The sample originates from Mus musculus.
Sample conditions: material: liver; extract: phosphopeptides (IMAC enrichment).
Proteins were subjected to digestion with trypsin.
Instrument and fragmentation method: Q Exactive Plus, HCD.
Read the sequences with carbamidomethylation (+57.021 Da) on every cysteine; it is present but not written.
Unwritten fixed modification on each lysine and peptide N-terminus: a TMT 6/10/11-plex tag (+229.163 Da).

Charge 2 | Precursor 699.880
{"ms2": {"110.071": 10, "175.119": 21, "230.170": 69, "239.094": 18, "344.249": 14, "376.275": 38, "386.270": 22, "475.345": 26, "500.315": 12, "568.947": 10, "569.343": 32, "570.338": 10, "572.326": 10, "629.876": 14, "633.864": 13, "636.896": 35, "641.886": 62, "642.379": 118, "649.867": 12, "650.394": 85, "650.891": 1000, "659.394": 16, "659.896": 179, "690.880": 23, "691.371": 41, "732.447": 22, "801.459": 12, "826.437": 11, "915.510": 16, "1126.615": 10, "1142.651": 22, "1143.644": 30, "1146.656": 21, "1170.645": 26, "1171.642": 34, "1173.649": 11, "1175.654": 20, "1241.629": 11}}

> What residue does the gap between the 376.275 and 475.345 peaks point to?
Observed 99.070, residue mass 99.068, matched to valine (V).

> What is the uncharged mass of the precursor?
The calculation (m/z − 1.00728) × 2 returns 1397.745 Da.

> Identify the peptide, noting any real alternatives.
RNS(+79.97)QEVK
Confidence in the match: near certain
Could also be: n/a

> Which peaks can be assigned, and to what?
650.891 = prec-98^2+; 230.170 = intact tag; 691.371 = prec-17^2+; 376.275 = y1; 475.345 = y2; 690.880 = prec-18^2+; 386.270 = b1; 732.447 = y4; 915.510 = y6-98; 500.315 = b2; 801.459 = y5-98; 826.437 = b5-98

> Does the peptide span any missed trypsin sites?
1 (after R1).

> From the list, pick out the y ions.
y1, y2 and y4.

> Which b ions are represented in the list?
b1 and b2.